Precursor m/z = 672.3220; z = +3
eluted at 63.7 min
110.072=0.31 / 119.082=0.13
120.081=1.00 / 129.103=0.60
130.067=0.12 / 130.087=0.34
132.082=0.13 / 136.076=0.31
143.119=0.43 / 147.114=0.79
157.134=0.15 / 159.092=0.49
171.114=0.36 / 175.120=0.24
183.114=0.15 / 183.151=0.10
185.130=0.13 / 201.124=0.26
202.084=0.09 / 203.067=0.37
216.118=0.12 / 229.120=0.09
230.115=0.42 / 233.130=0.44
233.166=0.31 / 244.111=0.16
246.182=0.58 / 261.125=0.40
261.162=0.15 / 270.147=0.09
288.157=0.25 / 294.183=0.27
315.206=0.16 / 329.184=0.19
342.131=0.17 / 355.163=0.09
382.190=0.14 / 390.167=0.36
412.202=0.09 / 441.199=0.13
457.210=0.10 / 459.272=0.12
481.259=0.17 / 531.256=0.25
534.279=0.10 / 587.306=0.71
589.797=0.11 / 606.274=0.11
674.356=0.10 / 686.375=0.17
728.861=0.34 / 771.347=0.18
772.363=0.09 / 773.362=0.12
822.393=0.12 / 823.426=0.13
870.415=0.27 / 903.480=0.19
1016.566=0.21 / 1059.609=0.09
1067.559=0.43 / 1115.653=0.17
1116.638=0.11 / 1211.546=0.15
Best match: SN(+0.98)LGWPYEPFHVPEDVK
Probability correct: 98%
PTMs: deamidation on N2; Molecular formula: C95H131N21O28; Calculated mass: 2013.9472 Da; Precursor mass error: -1.5 ppm; Explained intensity: 66%; Bond coverage: 7 of 16; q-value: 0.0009; Stretches of unproven order: S1-N2, L3-W5, P6-E8, P9-H11, P13-D15
Fragment assignments:
y1: 147.114
y2: 246.182
y5: 587.306
y6: 686.375
y9: 1067.559
y9^2: 534.279
y12^2: 728.861
b2: 203.067
y1-H2O: 129.103
y1-NH3: 130.087
y10-H2O^2: 589.797
b4-H2O: 355.163
a3: 288.157
internal-LG-CO: 143.119
internal-LG: 171.114
internal-N(+0.98)L-CO: 201.124
internal-N(+0.98)L: 229.120
internal-PY-CO: 233.130
internal-GW: 244.111
internal-PY: 261.125
internal-PED: 342.131
internal-PFH: 382.190
internal-PYE: 390.167
internal-VPED: 441.199
internal-PFHV: 481.259
internal-PYEPFH: 771.347
Imm-H: 110.072
Imm-F: 120.081
Imm-Y: 136.076
Imm-W: 159.092

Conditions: The digestion used trypsin. Peptides were fragmented with HCD.